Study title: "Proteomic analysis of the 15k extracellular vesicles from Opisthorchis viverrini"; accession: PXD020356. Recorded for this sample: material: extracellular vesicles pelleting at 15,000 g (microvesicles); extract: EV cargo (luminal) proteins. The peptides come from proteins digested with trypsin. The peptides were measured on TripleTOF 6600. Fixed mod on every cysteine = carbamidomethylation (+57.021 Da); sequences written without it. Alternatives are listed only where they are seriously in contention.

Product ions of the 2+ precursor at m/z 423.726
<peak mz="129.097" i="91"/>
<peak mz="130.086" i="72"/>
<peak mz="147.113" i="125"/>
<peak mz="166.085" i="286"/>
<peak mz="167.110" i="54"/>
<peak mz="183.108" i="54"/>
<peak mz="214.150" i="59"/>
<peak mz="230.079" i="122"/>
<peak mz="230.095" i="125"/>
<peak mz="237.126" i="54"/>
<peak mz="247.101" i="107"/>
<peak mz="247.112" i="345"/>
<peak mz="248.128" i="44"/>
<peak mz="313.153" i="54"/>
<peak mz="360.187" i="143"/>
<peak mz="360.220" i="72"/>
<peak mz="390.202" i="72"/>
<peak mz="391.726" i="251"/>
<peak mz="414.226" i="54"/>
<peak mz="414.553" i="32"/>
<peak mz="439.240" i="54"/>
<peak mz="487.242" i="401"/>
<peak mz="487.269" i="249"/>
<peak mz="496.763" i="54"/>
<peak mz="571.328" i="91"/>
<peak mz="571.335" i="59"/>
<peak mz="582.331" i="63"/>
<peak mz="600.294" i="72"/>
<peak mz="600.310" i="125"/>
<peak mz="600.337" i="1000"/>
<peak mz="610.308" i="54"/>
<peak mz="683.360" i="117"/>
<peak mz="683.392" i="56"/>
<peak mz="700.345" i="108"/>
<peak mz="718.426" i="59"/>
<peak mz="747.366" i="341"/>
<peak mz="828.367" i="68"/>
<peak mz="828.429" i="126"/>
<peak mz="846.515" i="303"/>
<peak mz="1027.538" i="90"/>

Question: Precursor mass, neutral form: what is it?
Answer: 845.437 Da, where the mass equals 2 times (m/z − 1.00728).

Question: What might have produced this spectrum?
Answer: VM[Oxidation]LPGGEK 95%

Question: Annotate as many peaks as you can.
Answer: 147.11: y1, 390.20: y4, 487.24: y5, 600.34: y6, 747.37: y7, 247.11: b2, 700.35: b7, 130.09: y1-NH3, 582.33: y6-H2O, 439.24: b4-H2O, 391.73: precursor-CH4SO^2+

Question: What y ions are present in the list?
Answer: y1, y4, y5, y6 and y7.

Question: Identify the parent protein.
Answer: Malate dehydrogenase (X801_02438, A0A1S8X4L2), residues 200 to 207; the same sequence is also encoded elsewhere (other genes: 1).

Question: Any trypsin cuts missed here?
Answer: No missed cleavages.